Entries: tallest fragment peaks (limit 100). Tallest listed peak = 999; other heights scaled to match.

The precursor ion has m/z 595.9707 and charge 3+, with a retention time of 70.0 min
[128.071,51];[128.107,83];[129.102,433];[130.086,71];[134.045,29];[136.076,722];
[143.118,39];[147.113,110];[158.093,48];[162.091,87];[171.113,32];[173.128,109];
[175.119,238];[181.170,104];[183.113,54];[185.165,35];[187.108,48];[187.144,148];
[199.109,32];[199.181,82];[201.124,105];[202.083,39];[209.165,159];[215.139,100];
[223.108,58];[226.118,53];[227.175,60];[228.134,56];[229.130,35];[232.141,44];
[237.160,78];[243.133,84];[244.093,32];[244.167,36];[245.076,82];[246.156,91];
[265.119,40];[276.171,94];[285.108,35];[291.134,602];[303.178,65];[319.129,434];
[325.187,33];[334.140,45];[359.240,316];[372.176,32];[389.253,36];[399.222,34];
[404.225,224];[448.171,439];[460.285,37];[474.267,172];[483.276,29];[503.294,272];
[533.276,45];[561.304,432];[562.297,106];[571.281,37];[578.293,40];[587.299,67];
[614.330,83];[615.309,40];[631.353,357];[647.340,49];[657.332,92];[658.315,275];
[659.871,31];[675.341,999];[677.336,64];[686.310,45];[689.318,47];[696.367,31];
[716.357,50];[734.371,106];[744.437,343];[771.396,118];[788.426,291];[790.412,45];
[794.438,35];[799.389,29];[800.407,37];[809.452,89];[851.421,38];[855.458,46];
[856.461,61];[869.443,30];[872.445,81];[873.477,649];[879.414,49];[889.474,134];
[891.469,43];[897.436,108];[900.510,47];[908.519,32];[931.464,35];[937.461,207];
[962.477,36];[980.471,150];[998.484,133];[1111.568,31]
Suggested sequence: FKLEESYTLNSDLAR - firm
Mods: none
Chemical formula: C79H124N20O27
Calculated mass: 1784.8945 Da
Precursor error: -2.4 ppm
Matched intensity: 39%
Organism: Homo sapiens
Ions assigned:
* 136.076 = immonium Y
* 158.093 = y1-17
* 175.119 = y1
* 229.130 = y2-17
* 246.156 = y2
* 276.171 = b2
* 359.240 = y3
* 372.176 = internal LEE
* 389.253 = b3
* 474.267 = y4
* 561.304 = y5
* 647.340 = b5
* 657.332 = y6-18
* 658.315 = y6-17
* 675.341 = y6
* 716.357 = b6-18
* 734.371 = b6
* 771.396 = y7-17
* 788.426 = y7
* 869.443 = a7
* 872.445 = y8-17
* 889.474 = y8
* 897.436 = b7
* 980.471 = b8-18
* 998.484 = b8
* 1111.568 = b9

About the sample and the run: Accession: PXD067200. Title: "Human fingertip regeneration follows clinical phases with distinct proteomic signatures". The sample originates from Homo sapiens. Sample details: material: wound fluid; clinical group: fingertip amputation wound; treatment: silicone finger cap. Enzyme used for proteolysis: trypsin. Note that the instrument was Q Exactive HF.